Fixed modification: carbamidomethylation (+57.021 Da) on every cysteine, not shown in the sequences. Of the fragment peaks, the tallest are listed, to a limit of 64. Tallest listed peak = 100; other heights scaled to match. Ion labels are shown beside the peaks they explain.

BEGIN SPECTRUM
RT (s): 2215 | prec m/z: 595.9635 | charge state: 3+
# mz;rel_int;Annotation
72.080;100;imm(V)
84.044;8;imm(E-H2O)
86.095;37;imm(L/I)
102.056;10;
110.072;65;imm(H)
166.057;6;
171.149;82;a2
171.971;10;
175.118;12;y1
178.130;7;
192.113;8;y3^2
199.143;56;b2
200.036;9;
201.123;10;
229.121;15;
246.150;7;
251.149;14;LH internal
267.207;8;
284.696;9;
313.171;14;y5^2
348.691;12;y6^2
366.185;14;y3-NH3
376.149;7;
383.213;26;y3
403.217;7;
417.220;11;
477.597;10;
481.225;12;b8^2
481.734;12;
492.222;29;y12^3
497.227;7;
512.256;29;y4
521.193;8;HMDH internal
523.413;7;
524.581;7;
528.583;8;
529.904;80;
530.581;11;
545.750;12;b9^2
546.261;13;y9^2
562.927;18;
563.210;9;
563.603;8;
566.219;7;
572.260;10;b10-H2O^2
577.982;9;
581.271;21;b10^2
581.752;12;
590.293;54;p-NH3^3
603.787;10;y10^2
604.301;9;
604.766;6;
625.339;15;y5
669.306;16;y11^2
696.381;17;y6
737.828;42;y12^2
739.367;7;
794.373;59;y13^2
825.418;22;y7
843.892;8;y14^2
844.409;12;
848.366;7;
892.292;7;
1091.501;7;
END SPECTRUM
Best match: VVLHMDHEEAIEHAR
Probability correct: 0.99
Modifications: none; Calculated monoisotopic mass: 1784.8628 Da; Error: +3.3 ppm; Intensity explained: 68%; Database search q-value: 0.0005; From protein: DUF302 domain-containing protein (HFX_0694, I3R2F7); Protein's organism: Haloferax mediterranei; Precursor neutral mass: 1784.869 Da; Stretches of unproven order: H7-E8, H13-A14

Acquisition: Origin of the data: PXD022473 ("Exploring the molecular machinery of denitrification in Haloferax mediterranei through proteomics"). Species: Haloferax mediterranei ATCC 33500. Enzyme used for proteolysis: trypsin. Fragmentation method: CID.